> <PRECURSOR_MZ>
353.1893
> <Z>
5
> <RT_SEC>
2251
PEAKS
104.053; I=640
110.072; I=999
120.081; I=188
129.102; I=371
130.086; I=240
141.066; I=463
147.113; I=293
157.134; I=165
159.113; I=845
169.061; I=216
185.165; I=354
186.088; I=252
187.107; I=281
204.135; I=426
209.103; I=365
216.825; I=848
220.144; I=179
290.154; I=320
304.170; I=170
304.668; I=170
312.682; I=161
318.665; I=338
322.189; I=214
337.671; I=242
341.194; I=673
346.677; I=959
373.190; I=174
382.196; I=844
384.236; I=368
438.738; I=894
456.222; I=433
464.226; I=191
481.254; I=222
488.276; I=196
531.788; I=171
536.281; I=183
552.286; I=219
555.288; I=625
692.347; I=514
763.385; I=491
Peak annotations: y1 (147.113), y2 (204.135), y3 (341.194), y4 (456.222), y5 (555.288), y6 (692.347), y6^2+ (346.677), y7 (763.385), y7^2+ (382.196), y8^2+ (438.738), y9^2+ (488.276), y10^2+ (531.788), b2 (186.088), y1-18 (129.102), y1-17 (130.086), y2-17 (187.107), y6-18^2+ (337.671), y7-18^2+ (373.190), b2-17 (169.061), b5-17 (552.286), internal AH (209.103), internal IAH (322.189), internal NIR (384.236), immonium M (104.053), immonium H (110.072)
Plausible peptides:
1. ANIRNMSVIAHVDHGK [near certain, 99%]
Chemical formula: C74H124N26O22S
Calculated monoisotopic mass: 1760.9104 Da
Precursor mass error: -0.2 ppm
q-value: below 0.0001
Source protein: Elongation factor 2 (Eef2, P58252)
Species: Mus musculus
Measured neutral mass: 1760.910 Da

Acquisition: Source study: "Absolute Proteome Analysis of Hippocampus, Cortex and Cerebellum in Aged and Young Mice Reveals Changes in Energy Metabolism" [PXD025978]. In terms of species, the sample is from Mus musculus. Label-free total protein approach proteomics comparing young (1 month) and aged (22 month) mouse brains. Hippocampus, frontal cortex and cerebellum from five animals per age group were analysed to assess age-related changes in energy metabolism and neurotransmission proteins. Sample details: strain: C57BL/10J; extract: SDS lysate, MED FASP LysC and trypsin digest. The proteins were cleaved with trypsin. Instrument = Q Exactive HF; fragmentation = HCD.